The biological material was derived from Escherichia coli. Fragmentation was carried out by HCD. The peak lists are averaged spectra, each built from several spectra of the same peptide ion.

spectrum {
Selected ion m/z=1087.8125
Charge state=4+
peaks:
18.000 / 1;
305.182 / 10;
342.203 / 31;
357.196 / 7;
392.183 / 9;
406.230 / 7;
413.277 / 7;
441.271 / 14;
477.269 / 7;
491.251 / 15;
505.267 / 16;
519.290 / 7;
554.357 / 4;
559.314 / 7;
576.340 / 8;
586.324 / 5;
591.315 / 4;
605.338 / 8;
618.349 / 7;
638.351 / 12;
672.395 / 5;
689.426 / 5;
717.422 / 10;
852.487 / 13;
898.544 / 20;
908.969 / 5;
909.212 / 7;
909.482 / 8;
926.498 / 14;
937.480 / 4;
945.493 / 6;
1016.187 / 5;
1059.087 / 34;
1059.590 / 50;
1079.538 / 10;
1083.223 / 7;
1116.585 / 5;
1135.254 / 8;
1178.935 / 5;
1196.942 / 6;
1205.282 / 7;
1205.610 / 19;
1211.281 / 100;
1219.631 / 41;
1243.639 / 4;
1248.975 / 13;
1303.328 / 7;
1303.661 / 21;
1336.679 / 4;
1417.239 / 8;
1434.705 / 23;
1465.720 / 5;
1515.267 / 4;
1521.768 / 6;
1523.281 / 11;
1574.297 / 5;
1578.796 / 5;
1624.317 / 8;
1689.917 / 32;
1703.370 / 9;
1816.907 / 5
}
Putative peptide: LDLVYLPMGVTTPDIWGGNRTPEQERYASSILALNATTGK
How sure: strong, 90%
Chemical formula: C193H307N51O61S | Calculated mass: 4347.2209 Da | Cleavages seen: 13 of 39 | Species: Escherichia coli
Ions assigned: [(305.182, "y3"), (342.203, "b3"), (357.196, "IWG internal"), (406.230, "y4"), (413.277, "a4"), (441.271, "b4"), (477.269, "y5"), (491.251, "DLVY internal"), (586.324, "b5-H2O"), (591.315, "y6"), (689.426, "a6"), (717.422, "b6"), (1083.223, "y30+++"), (1135.254, "y32+++"), (1178.935, "y33+++"), (1211.281, "y34+++"), (1248.975, "y35+++"), (1303.328, "y36+++"), (1303.661, "y36+++ 13C"), (1417.239, "y26++"), (1465.720, "y27-H2O++"), (1523.281, "y28++"), (1578.796, "b28-NH3++"), (1624.317, "y30++")]